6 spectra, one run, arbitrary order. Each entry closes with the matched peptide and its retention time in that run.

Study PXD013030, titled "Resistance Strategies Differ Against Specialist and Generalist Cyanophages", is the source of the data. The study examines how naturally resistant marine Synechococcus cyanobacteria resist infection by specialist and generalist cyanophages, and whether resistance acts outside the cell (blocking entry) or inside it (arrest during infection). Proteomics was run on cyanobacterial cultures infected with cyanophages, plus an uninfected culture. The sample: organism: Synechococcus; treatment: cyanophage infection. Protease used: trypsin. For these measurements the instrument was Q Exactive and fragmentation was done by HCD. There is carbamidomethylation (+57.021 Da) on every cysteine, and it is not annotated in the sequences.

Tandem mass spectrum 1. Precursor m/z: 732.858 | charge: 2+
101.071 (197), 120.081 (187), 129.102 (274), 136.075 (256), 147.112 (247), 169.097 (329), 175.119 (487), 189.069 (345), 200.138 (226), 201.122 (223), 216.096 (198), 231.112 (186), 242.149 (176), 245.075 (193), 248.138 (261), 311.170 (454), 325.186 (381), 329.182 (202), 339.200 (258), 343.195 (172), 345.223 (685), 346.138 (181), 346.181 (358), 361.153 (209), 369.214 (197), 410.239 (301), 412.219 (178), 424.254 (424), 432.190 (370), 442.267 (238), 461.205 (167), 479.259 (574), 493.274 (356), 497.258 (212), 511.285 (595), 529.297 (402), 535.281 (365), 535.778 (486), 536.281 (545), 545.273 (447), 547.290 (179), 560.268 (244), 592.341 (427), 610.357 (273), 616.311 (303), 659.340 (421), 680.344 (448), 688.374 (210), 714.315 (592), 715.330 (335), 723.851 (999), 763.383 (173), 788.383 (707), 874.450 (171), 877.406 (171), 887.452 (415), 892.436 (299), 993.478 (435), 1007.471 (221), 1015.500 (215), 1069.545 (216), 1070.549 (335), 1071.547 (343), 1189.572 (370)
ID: QFSSQVEVVDGNR
Confidence in the match: 99%
Interpreted peaks:
y1 +R: 175.12
y3 +GN: 346.18
y4 +D: 461.21
y5 +V: 560.27
y6 +V: 659.34
y7 +E: 788.38
y8 +V: 887.45
y9 +Q: 1015.50
y11 +SS: 1189.57
b3-NH3: 346.14
b4-H2O: 432.19
a1: 101.07
a2: 248.14
p-H2O^2+: 723.85
F immonium: 120.08
RT (min): 115.1

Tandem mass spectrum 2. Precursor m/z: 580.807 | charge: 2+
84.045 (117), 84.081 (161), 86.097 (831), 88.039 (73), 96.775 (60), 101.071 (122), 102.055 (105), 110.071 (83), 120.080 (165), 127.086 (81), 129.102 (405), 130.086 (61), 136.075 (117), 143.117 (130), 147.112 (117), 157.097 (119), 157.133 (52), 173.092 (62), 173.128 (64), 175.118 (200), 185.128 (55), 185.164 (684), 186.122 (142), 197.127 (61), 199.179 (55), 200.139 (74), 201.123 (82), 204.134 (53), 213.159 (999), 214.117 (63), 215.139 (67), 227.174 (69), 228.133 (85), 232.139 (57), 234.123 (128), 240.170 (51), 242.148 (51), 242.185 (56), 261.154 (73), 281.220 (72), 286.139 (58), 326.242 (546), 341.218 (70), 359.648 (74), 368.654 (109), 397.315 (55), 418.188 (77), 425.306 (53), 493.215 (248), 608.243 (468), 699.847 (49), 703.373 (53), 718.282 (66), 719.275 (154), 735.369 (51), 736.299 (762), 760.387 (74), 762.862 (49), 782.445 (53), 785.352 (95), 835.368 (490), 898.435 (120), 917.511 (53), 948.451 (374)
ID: VLLVQN[Deamidated]GTCR
Confidence in the match: 99%
Interpreted peaks:
y1 +R: 175.12
y4 +GTC: 493.22
y5 +N[Deamidated]: 608.24
y6 +Q: 736.30
y6^2+: 368.65
y7 +V: 835.37
y7^2+: 418.19
y8 +L: 948.45
b2 +VL: 213.16
b3 +L: 326.24
b4 +V: 425.31
y6-NH3: 719.28
y6-H2O^2+: 359.65
a2: 185.16
a4: 397.32
LL-CO internal: 199.18
VQ-CO internal: 200.14
LL internal: 227.17
VQ internal: 228.13
LVQ internal: 341.22
Q-NH3 immonium: 84.05
L/I immonium: 86.10
Q immonium: 101.07
RT (min): 103.8

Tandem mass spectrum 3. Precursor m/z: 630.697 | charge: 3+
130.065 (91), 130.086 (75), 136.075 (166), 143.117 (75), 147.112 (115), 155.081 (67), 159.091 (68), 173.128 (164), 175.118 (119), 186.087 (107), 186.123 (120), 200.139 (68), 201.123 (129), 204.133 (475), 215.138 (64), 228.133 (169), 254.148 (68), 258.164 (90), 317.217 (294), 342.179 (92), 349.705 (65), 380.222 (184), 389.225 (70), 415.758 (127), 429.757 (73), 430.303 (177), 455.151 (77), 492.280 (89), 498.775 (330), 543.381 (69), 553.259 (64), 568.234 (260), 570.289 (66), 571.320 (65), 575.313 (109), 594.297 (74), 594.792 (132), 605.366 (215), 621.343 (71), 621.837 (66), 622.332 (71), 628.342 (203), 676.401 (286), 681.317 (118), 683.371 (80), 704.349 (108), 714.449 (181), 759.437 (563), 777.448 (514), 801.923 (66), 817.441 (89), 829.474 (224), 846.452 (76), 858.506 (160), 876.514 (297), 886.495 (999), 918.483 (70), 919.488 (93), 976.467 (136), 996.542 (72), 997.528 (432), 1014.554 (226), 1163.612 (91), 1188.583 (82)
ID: KLSYIATVQGN[Deamidated]GNLLIGK
Confidence in the match: 99%
Interpreted peaks:
y1 +K: 147.11
y2 +G: 204.13
y3 +I: 317.22
y4 +L: 430.30
y5 +L: 543.38
y7 +GN: 714.45
y8 +N[Deamidated]: 829.47
y9 +G: 886.50
y10 +Q: 1014.55
b4: 492.28
b5 +I: 605.37
b6 +A: 676.40
b7 +T: 777.45
b7^2+: 389.23
b8 +V: 876.51
y1-NH3: 130.09
y2-H2O: 186.12
y10-NH3: 997.53
b7-H2O: 759.44
b7-H2O^2+: 380.22
b8-H2O: 858.51
b8-H2O^2+: 429.76
LS-CO internal: 173.13
QG internal: 186.09
VQ-CO internal: 200.14
LS internal: 201.12
VQ internal: 228.13
Y immonium: 136.08
RT (min): 166.5

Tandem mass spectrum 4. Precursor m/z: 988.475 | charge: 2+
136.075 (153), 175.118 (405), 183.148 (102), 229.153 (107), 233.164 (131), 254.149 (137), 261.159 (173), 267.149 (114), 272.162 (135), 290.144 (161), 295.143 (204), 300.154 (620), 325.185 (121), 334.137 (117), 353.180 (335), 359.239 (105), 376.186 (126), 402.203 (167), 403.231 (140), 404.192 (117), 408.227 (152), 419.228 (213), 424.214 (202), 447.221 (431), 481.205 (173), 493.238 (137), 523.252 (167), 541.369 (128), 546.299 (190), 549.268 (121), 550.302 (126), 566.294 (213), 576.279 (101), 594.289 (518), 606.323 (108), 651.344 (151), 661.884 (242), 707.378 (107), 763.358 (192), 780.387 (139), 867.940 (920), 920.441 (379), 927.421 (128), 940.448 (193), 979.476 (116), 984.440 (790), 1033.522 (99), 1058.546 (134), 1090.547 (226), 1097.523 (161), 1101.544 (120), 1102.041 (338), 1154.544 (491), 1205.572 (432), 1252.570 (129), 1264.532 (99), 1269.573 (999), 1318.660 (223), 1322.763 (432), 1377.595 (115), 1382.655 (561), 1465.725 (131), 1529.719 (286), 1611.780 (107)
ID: ADIFFIN[Deamidated]GLGM[Oxidation]ETFLDR
Confidence in the match: 99%
Interpreted peaks:
y1 +R: 175.12
y2 +D: 290.14
y3 +L: 403.23
y4 +F: 550.30
y5 +T: 651.34
y6 +E: 780.39
y7 +M[Oxidation]: 927.42
y8 +G: 984.44
y9 +L: 1097.52
y9^2+: 549.27
y10 +G: 1154.54
y11 +N[Deamidated]: 1269.57
y12 +I: 1382.66
y13 +F: 1529.72
b3 +ADI: 300.15
b4 +F: 447.22
b5 +F: 594.29
b6 +I: 707.38
y6-NH3: 763.36
y8-CH4SO: 920.44
y9-CH4SO: 1033.52
y10-CH4SO: 1090.55
y11-CH4SO: 1205.57
y12-CH4SO: 1318.66
y13-CH4SO: 1465.73
b5-H2O: 576.28
a3: 272.16
a4: 419.23
a5: 566.29
p-H2O^2+: 979.48
IF-CO internal: 233.16
IF internal: 261.16
FF-CO internal: 267.15
FF internal: 295.14
DIF internal: 376.19
IFF internal: 408.23
DIFF internal: 523.25
RT (min): 229.1

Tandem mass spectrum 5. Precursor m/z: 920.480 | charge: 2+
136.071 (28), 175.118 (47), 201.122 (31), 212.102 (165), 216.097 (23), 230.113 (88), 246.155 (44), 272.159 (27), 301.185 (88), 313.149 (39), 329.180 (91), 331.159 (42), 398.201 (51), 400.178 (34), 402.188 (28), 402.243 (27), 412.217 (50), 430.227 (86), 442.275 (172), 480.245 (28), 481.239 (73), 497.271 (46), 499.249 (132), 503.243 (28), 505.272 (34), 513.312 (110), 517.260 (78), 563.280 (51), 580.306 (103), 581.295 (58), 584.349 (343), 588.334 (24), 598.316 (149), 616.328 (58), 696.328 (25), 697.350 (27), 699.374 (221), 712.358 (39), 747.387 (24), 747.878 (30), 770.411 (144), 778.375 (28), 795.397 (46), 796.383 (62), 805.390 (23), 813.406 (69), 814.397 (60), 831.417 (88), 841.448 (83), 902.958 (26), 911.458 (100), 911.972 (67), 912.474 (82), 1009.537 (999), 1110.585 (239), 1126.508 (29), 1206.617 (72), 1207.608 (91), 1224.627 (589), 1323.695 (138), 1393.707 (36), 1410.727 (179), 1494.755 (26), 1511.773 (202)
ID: GTAVTSVNTPAAAN[Deamidated]AAPVAR
Confidence in the match: 99%
Interpreted peaks:
y1 +R: 175.12
y2 +A: 246.16
y4 +PV: 442.28
y5 +A: 513.31
y6 +A: 584.35
y7 +N[Deamidated]: 699.37
y8 +A: 770.41
y9 +A: 841.45
y11 +PA: 1009.54
y11^2+: 505.27
y12 +T: 1110.59
y13 +N: 1224.63
y14 +V: 1323.70
y15 +S: 1410.73
y16 +T: 1511.77
b3 +GTA: 230.11
b4 +V: 329.18
b5 +T: 430.23
b6 +S: 517.26
b7 +V: 616.33
b9 +NT: 831.42
y13-H2O: 1206.62
y13-NH3: 1207.61
y15-NH3: 1393.71
y15-NH3^2+: 697.35
y16-NH3: 1494.76
y16-H2O^2+: 747.39
y16-NH3^2+: 747.88
b3-H2O: 212.10
b5-H2O: 412.22
b6-H2O: 499.25
b7-H2O: 598.32
b8-H2O: 712.36
b9-H2O: 813.41
b9-NH3: 814.40
a4: 301.19
a7: 588.33
p-NH3^2+: 911.97
VT internal: 201.12
NT internal: 216.10
TAV internal: 272.16
NTP internal: 313.15
p-NH3^2+ iso1: 912.47
RT (min): 106.1

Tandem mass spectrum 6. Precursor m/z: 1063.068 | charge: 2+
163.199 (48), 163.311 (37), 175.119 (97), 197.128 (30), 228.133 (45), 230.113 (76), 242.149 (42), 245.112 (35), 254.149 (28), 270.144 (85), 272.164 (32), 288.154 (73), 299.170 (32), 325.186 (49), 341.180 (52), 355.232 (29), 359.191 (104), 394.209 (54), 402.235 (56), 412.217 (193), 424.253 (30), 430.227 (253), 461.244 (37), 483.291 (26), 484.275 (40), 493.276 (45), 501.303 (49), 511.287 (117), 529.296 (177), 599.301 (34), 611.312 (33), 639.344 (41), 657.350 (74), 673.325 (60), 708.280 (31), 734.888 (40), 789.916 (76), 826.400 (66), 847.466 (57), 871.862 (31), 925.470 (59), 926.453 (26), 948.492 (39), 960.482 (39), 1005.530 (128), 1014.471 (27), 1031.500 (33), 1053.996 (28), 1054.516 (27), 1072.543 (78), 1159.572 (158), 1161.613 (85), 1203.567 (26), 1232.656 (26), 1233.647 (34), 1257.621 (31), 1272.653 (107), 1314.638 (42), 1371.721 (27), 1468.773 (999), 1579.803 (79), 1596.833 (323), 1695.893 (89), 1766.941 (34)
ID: SSLAAVQPVLSFVNTTTSFR
Confidence in the match: 99%
Interpreted peaks:
y1 +R: 175.12
y5: 611.31
y7 +NT: 826.40
y8 +V: 925.47
y9 +F: 1072.54
y10 +S: 1159.57
y11 +L: 1272.65
y12 +V: 1371.72
y13 +P: 1468.77
y13^2+: 734.89
y14 +Q: 1596.83
y15 +V: 1695.89
y16 +A: 1766.94
b3 +SSL: 288.15
b4 +A: 359.19
b5 +A: 430.23
b6 +V: 529.30
b7 +Q: 657.35
y14-NH3: 1579.80
y14-H2O^2+: 789.92
b3-H2O: 270.14
b4-H2O: 341.18
b5-H2O: 412.22
b6-H2O: 511.29
b7-H2O: 639.34
a5: 402.24
a6: 501.30
PV internal: 197.13
VQ internal: 228.13
AAV internal: 242.15
AVQ internal: 299.17
VQP internal: 325.19
LAAV internal: 355.23
VQPV internal: 424.25
RT (min): 227.6